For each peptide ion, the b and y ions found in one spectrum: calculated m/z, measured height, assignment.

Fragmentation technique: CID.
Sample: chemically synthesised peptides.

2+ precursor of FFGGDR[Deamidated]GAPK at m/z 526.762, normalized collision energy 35
244.166  1500 y2
295.144  3301 b2
315.203  200 y3
352.166  600 b3
369.664  200 b7^2
372.224  700 y4
379.693  400 y8^2
405.182  100 b8^2
409.187  200 b4
453.709  1000 b9^2
644.336  400 y6
681.299  1400 b6
701.358  700 y7
738.321  200 b7
758.379  10000 y8
809.358  800 b8
905.448  800 y9
906.410  600 b9

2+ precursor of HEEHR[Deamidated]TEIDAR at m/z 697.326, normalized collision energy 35
246.156  10000 y2
267.109  2800 b2
361.183  700 y3
396.151  1000 b3
431.225  1899 y7^2
460.696  700 b7^2
474.267  1500 y4
517.239  300 b8^2
533.210  3799 b4
574.752  600 b9^2
603.310  1200 y5
610.271  1600 b10^2
628.797  1700 y10^2
690.295  1500 b5
704.357  6001 y6
791.343  1100 b6
861.442  2900 y7
920.386  800 b7
998.501  900 y8
1033.470  1400 b8
1127.544  1400 y9
1148.497  7998 b9
1256.587  600 y10

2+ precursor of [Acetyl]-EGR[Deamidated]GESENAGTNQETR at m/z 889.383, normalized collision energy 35
276.167  500 y2
386.167  400 b3
405.209  900 y3
443.188  200 b4
515.707  400 b10^2
533.268  1600 y4
572.231  2000 b5
647.311  2100 y5
659.263  400 b6
687.282  100 b13^2
696.803  200 y13^2
748.358  1600 y6
788.306  400 b7
802.327  700 b15^2
803.856  10000 y15^2
805.380  6899 y7
876.417  1801 y8
902.349  400 b8
973.386  6802 b9
990.460  3501 y9
1030.407  400 b10
1119.503  500 y10
1131.455  500 b11
1206.535  1500 y11
1245.498  300 b12
1335.577  400 y12
1373.556  500 b13
1392.599  600 y13
1502.599  700 b14
1603.647  500 b15
1606.705  200 y15

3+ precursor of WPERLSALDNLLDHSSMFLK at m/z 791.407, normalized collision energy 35
260.197  500 y2
269.657  400 y4^2
284.139  200 b2
285.145  200 b4^2
341.687  100 b5^2
407.265  600 y3
413.182  300 b3
425.218  2000 y7^2
482.731  2300 y8^2
534.777  1100 b9^2
538.306  200 y4
539.273  1899 y9^2
569.283  500 b4
591.799  1600 b10^2
595.816  1600 y10^2
625.338  3101 y5
648.341  2700 b11^2
652.837  8301 y11^2
682.367  1600 b5
704.883  1400 b12^2
710.350  900 y12^2
712.370  2700 y6
762.396  2200 b13^2
766.893  1500 y13^2
769.399  5801 b6
802.411  300 y14^2
830.926  2600 b14^2
840.436  900 b7
849.429  4600 y7
874.442  1500 b15^2
902.469  300 y16^2
917.958  1000 b16^2
953.520  1200 b8
964.456  7700 y8
980.520  1600 y17^2
983.478  3899 b17^2
1057.012  10000 b18^2
1068.547  7202 b9
1077.540  5200 y9
1093.567  800 y19^2
1113.554  5698 b19^2
1182.590  2100 b10
1190.624  300 y10
1295.674  1700 b11
1304.667  300 y11
1408.758  200 b12
1523.785  1400 b13